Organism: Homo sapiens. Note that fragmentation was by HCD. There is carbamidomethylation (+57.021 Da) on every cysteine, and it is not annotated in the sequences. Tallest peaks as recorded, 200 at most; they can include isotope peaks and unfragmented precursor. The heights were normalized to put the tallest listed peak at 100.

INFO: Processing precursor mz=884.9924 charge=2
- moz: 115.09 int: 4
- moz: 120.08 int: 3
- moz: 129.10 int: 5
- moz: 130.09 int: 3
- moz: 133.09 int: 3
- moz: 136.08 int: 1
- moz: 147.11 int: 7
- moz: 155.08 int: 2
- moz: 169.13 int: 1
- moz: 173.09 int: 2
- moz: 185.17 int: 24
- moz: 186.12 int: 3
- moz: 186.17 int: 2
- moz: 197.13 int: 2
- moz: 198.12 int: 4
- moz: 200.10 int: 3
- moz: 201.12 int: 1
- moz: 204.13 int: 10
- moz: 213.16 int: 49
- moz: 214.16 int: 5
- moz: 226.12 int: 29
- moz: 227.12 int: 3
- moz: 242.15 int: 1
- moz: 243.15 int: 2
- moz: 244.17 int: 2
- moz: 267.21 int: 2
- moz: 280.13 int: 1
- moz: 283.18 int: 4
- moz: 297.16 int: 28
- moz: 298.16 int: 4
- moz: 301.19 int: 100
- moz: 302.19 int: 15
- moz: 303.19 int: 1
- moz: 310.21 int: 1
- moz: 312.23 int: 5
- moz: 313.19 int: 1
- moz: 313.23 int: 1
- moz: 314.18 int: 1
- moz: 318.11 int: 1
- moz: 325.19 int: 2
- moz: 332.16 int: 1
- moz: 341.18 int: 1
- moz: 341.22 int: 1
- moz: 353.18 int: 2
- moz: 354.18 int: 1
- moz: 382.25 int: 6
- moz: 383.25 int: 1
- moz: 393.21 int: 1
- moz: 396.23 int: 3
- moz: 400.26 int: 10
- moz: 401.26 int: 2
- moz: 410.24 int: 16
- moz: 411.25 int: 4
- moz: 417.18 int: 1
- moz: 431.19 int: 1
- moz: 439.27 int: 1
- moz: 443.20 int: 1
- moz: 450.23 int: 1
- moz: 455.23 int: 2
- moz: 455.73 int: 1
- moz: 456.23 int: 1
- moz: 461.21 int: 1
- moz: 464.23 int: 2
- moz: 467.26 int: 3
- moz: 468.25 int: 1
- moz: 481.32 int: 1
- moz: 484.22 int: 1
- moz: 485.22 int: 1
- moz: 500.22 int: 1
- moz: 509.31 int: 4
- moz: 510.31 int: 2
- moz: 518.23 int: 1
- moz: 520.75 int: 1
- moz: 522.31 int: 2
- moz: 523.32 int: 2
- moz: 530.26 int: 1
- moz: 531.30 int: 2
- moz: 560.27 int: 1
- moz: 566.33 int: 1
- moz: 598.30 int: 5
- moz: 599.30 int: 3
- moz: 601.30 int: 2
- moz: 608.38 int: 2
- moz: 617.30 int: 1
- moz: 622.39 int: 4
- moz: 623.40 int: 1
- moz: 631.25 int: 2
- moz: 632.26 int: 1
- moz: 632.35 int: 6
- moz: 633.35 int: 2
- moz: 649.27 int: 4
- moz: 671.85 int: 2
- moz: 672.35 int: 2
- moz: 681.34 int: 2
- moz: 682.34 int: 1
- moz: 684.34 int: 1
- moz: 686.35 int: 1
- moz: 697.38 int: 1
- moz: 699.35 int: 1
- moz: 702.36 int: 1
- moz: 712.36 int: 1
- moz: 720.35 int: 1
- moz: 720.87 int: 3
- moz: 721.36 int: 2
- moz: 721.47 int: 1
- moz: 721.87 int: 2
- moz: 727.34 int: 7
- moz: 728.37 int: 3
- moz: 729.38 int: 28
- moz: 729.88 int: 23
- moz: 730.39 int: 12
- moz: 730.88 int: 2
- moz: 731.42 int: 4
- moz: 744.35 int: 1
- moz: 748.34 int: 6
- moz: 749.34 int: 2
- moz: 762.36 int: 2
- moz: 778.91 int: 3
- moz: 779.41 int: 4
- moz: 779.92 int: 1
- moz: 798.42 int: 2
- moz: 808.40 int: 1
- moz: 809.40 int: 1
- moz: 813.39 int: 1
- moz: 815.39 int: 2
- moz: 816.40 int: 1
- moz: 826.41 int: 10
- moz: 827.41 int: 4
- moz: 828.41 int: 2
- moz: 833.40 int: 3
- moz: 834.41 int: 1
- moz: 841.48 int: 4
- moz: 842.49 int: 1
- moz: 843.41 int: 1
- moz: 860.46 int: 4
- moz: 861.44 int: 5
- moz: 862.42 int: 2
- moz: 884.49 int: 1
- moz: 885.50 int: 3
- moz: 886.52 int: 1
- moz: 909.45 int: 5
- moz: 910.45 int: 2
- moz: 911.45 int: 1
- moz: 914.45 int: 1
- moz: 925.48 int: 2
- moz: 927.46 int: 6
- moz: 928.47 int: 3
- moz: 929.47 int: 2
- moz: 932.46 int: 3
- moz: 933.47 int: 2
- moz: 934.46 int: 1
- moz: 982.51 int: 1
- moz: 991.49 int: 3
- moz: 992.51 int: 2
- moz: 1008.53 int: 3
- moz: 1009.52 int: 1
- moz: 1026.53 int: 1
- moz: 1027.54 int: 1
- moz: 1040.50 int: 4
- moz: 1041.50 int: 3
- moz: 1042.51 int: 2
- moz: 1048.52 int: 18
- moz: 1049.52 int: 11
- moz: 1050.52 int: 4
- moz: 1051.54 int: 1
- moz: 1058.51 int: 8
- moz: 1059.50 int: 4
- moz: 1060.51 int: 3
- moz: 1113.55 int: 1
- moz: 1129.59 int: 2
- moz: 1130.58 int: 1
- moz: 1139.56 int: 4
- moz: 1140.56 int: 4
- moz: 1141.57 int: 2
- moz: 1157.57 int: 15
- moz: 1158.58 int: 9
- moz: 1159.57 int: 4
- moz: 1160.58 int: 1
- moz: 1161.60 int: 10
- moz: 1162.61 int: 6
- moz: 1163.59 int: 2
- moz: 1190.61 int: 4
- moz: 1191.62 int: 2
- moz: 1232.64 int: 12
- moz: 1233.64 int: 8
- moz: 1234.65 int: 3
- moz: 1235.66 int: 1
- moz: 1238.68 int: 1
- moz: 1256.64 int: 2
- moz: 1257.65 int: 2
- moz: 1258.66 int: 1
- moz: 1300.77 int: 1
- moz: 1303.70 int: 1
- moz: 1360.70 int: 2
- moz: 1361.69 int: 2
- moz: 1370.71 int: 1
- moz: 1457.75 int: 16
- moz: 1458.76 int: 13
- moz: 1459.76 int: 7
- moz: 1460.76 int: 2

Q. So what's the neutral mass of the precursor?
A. 1767.970 Da, found by subtracting 1.00728 from the m/z and multiplying the difference by 2.

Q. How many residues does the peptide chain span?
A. Peptide length = 17 residues.

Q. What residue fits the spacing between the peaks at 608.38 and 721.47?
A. It works out to 113.09, which fits leucine or isoleucine (L/I) (residue mass 113.08).

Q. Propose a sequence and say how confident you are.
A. LVVPQALGMEVTMVPGK (0.99)

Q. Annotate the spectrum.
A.
147.11  y1
204.13  y2
301.19  y3
400.26  y4
531.30  y5
632.35  y6
731.42  y7
860.46  y8
991.49  y9
1048.52  y10
1161.60  y11
1232.64  y12
1360.70  y13
1457.75  y14
729.38  y14(2+)
778.91  y15(2+)
213.16  b2
312.23  b3
608.38  b6
721.47  b7
1238.68  b12
129.10  y1-H2O
130.09  y1-NH3
186.12  y2-H2O
283.18  y3-H2O
382.25  y4-H2O
671.85  y13-H2O(2+)
720.87  y14-NH3(2+)
185.17  a2
155.08  int(PG)
169.13  int(VP-CO)
197.13  int(VP)
198.12  int(PQ-CO)
200.10  int(QA)
201.12  int(VT)
226.12  int(PQ)
242.15  int(ALG)
297.16  int(PQA)
313.19  int(QAL)
318.11  int(GME)
325.19  int(VPQ)
332.16  int(VTM)
396.23  int(VPQA)
410.24  int(PQAL)
417.18  int(GMEV)
461.21  int(MEVT)
467.26  int(PQALG)
598.30  int(PQALGM)
186.17  a2 iso1
214.16  b2 iso1
227.12  int(PQ) iso1
298.16  int(PQA) iso1
302.19  y3 iso1
303.19  y3 iso2
313.23  b3 iso1
383.25  y4-H2O iso1
401.26  y4 iso1
411.25  int(PQAL) iso1
633.35  y6 iso1
672.35  y13-H2O(2+) iso1
729.88  y14(2+) iso1
730.39  y14(2+) iso2
730.88  y14(2+) iso3
779.41  y15(2+) iso1
779.92  y15(2+) iso2
1049.52  y10 iso1
1050.52  y10 iso2
1162.61  y11 iso1
1233.64  y12 iso1
1234.65  y12 iso2
1235.66  y12 iso3
1458.76  y14 iso1
1459.76  y14 iso2
1460.76  y14 iso3

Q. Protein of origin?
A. Uroporphyrinogen decarboxylase (UROD, P06132), residues 88 to 104.

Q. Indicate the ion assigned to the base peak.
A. The peak at m/z 301.19 is the ion y3, which here means the last 3 residues (PGK), charge 1+.